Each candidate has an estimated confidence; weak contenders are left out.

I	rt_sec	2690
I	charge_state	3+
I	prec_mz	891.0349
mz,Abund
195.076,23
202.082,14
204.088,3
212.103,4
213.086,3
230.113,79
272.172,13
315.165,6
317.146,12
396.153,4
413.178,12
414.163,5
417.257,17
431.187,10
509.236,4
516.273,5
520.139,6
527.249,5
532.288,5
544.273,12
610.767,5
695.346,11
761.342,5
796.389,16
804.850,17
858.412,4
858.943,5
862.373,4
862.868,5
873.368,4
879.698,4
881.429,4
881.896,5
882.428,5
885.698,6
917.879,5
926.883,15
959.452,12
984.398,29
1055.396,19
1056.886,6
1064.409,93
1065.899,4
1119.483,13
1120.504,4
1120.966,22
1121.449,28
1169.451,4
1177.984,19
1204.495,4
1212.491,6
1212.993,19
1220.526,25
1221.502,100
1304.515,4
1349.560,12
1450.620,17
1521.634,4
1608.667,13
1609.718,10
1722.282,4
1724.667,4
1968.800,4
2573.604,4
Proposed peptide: TQSNIC(cam)DEDSATETC(cam)YTYDRNK 99%
Modifications: carbamidomethylation on C6 and carbamidomethylation on C15
Elemental formula: C106H163N31O46S2
Share of listed intensity explained: 81%
Backbone bonds with an ion: 18 of 21
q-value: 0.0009
Organism: Homo sapiens
Termini: one end was not made by the enzyme
Interpreted peaks:
* 202.082 = internal SN
* 212.103 = b2-18
* 213.086 = b2-17
* 230.113 = b2
* 315.165 = internal SNI
* 317.146 = b3
* 413.178 = b4-18
* 414.163 = b4-17
* 417.257 = y3
* 431.187 = b4
* 516.273 = a5
* 527.249 = b5-17
* 532.288 = y4
* 544.273 = b5
* 610.767 = y9^2
* 695.346 = y5
* 761.342 = y12^2
* 796.389 = y6
* 804.850 = y13^2
* 862.373 = y14^2
* 862.868 = y14^2+i
* 917.879 = y15-18^2
* 926.883 = y15^2
* 959.452 = y7
* 984.398 = y16^2
* 1055.396 = y17-18^2
* 1064.409 = y17^2
* 1119.483 = y8
* 1120.966 = y18^2
* 1169.451 = y19-17^2
* 1177.984 = y19^2
* 1212.491 = y20-18^2
* 1212.993 = y20-17^2
* 1220.526 = y9
* 1221.502 = y20^2
* 1304.515 = b12-18
* 1349.560 = y10
* 1450.620 = y11
* 1521.634 = y12
* 1608.667 = y13

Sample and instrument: The proteins underwent trypsin digestion.